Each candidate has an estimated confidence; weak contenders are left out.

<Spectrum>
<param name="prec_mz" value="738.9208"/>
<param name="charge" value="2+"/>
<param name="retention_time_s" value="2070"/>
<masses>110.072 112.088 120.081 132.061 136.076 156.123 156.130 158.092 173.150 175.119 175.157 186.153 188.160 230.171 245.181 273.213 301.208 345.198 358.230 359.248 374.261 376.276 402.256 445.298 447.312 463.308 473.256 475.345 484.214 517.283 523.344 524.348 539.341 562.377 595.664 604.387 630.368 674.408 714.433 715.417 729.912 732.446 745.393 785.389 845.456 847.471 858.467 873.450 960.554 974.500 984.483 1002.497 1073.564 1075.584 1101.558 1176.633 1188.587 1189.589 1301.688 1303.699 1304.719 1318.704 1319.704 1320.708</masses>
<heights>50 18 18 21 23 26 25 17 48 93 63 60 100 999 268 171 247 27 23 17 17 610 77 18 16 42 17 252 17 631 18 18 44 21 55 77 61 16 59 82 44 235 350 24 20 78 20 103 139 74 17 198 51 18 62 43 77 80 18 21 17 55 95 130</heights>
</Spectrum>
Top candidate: [TMT6plex]-ATDLDQEVK[TMT6plex]
Confidence in the match: 0.99
PTMs: a TMT 6/10/11-plex tag on the N-terminus and a TMT 6/10/11-plex tag on K9 | Precursor mass error: +2.3 ppm | Intensity explained: 74% | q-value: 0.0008 | Taxon: Mus musculus | Observed mass: 1475.827 Da | Order not shown by the fragments: none
Assigned peaks:
- 230.17: intact tag
- 517.28: b3
- 376.28: y1
- 745.39: b5
- 475.35: y2
- 301.21: b1
- 732.45: y4
- 1002.50: b7
- 273.21: a1
- 960.55: y6
- 873.45: b6
- 715.42: y4-NH3
- 847.47: y5
- 604.39: y3
- 402.26: b2
- 974.50: a7
- 1101.56: b8
- 630.37: b4
- 714.43: y4-H2O
- 1073.56: a8
- 729.91: parent-H2O²⁺
- 1176.63: y8
- 845.46: a6
- 1075.58: y7
- 984.48: b7-H2O
- 374.26: a2
- 359.25: y1-NH3

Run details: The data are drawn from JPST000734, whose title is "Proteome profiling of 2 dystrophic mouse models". Organism: Mus musculus. Sample conditions: strain: C57BL/6 background; material: tibialis anterior muscle; health: mixed: healthy and Duchenne muscular dystrophy models; multiplexed genotypes: wild type, mdx, mdx52 (3 mice each); fraction: IEF fraction 18. Digestion enzyme: trypsin. The spectra come from Q Exactive, and fragmentation was by HCD.